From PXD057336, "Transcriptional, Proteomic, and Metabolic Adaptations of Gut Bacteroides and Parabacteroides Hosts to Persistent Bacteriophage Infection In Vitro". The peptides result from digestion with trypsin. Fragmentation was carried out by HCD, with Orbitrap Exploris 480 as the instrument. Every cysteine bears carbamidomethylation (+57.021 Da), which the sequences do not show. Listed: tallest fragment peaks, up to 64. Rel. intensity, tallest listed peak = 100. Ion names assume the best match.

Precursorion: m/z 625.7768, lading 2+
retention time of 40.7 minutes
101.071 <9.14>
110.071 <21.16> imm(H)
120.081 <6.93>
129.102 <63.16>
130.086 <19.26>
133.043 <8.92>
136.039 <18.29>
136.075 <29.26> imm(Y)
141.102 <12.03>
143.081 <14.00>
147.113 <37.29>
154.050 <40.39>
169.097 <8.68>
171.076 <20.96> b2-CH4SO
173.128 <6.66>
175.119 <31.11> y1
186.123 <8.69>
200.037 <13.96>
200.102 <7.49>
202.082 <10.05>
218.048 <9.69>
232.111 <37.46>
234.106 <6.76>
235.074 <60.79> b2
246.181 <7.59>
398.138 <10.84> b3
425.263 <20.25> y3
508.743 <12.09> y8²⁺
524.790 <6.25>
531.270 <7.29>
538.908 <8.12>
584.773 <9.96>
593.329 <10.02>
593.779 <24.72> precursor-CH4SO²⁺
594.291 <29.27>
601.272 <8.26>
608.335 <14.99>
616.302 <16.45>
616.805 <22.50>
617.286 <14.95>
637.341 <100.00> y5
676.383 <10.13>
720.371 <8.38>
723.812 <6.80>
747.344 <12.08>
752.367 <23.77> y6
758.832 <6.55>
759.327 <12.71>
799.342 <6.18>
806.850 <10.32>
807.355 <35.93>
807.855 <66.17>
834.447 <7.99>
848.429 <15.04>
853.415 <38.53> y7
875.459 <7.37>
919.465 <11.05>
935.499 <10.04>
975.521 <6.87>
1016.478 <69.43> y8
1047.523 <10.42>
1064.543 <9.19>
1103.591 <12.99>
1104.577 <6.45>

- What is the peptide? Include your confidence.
  SM(ox)YTDPDHLR (high, 99%)

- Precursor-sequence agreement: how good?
  With a calculated m/z of 625.7771, the error comes to -0.6 ppm.

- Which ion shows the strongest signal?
  m/z 637.341 is due to y5, that is, the last 5 residues (PDHLR), charge 1+.